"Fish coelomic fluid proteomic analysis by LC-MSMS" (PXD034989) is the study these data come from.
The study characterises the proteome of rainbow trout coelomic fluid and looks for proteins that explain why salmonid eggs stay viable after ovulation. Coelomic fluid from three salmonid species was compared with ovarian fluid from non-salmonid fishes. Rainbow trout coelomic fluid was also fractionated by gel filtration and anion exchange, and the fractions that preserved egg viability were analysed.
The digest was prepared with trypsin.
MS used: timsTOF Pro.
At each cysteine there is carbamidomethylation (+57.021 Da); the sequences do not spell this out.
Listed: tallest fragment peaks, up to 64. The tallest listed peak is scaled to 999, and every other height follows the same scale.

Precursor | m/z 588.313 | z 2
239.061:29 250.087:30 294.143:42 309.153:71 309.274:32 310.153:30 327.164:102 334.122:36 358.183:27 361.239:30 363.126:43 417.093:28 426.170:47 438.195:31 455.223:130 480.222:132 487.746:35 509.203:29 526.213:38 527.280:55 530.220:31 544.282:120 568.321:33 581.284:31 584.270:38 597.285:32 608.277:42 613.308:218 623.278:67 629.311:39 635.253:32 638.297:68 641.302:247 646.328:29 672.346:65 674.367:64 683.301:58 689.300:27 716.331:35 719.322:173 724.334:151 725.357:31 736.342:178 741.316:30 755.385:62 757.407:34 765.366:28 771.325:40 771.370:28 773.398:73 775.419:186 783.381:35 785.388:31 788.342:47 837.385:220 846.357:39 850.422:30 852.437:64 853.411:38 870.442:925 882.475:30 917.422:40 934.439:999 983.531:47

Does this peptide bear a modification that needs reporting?
Affirmative: oxidation on M8.

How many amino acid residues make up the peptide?
Length: 9 residues.

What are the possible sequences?
KIPTQQWM[+15.9949]K, probability 99%

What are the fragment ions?
294.143 → y2 +M[+15.9949]K
480.222 → y3 +W
608.277 → y4 +Q
736.342 → y5 +Q
837.385 → y6 +T
934.439 → y7 +P
882.475 → b7
544.282 → y4-CH4SO
719.322 → y5-NH3
870.442 → y7-CH4SO
917.422 → y7-NH3
309.153 → internal-PTQ-H2O
327.164 → internal-PTQ
455.223 → internal-PTQQ
641.302 → internal-PTQQW

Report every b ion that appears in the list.
b7.

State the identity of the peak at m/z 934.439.
What appears at m/z 934.439 is y7, namely the last 7 residues (PTQQWMK), charge 1+.